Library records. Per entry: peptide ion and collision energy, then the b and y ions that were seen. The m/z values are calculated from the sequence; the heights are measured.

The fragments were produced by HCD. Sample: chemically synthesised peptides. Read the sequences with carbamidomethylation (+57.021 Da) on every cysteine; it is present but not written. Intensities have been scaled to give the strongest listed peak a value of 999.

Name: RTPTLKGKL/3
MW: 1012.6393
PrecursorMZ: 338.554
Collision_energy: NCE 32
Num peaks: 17
132.102 120 y1+
178.108 20 b3++
223.160 20 y4++
258.156 999 b2+
260.197 180 y2+
279.702 20 y5++
317.218 330 y3+
355.209 20 b3+
377.732 70 b7++
441.780 90 b8++
445.313 430 y4+
456.257 579 b4+
558.397 60 y5+
569.341 150 b5+
659.445 20 y6+
697.436 100 b6+
754.457 60 b7+

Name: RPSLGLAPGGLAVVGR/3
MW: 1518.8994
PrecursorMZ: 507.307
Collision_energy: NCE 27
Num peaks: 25
232.140 40 y2+
312.695 30 b6++
331.209 110 y3+
348.214 50 b7++
396.740 10 b8++
413.251 999 y9++
425.251 20 b9++
430.277 180 y4+
448.769 50 y10++
453.761 50 b10++
501.314 340 y5+
510.303 40 b11++
511.299 80 b5+
545.822 30 b12++
614.398 40 y6+
624.383 280 b6+
671.420 110 y7+
695.420 769 b7+
728.441 240 y8+
825.494 290 y9+
849.494 20 b9+
896.531 10 y10+
906.516 170 b10+
1019.600 30 b11+
1090.637 20 b12+

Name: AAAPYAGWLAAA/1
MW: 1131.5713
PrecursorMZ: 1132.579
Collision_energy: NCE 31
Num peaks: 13
143.081 40 b2+
214.119 120 b3+
311.171 130 b4+
345.213 60 y4+
474.235 649 b5+
545.272 509 b6+
602.293 450 b7+
788.373 929 b8+
901.457 999 b9+
919.467 290 y9+
972.494 490 b10+
990.504 90 y10+
1043.531 160 b11+

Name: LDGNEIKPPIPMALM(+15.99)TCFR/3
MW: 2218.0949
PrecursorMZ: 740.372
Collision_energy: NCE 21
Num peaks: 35
175.119 24 y1+
229.118 59 b2+
286.140 12 b3+
365.654 12 y5++
400.183 24 b4+
422.196 35 y6++
457.715 24 y7++
482.218 24 y3+
482.759 82 b9++
529.225 47 b5+
539.301 71 b10++
571.761 999 y9++
583.266 71 y4+
587.827 35 b11++
642.309 59 b6+
653.347 35 b12++
688.866 82 b13++
725.356 71 y12++
730.301 94 y5+
745.408 71 b14++
770.404 24 b7+
789.404 106 y13++
818.925 24 b15++
843.385 82 y6+
845.946 118 y14++
910.467 59 y15++
914.422 71 y7+
964.510 24 b9+
967.488 24 y16++
995.999 94 y17++
1045.463 35 y8+
1053.513 35 y18++
1077.594 329 b10+
1142.516 176 y9+
1305.687 12 b12+

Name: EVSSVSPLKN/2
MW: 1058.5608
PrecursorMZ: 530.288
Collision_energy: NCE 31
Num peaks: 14
133.061 200 y1+
229.118 260 b2+
261.156 370 y2+
316.150 40 b3+
329.200 10 y6++
374.240 50 y3+
403.182 20 b4+
471.293 619 y4+
502.251 10 b5+
558.325 789 y5+
657.393 180 y6+
744.425 230 y7+
831.457 999 y8+
930.525 30 y9+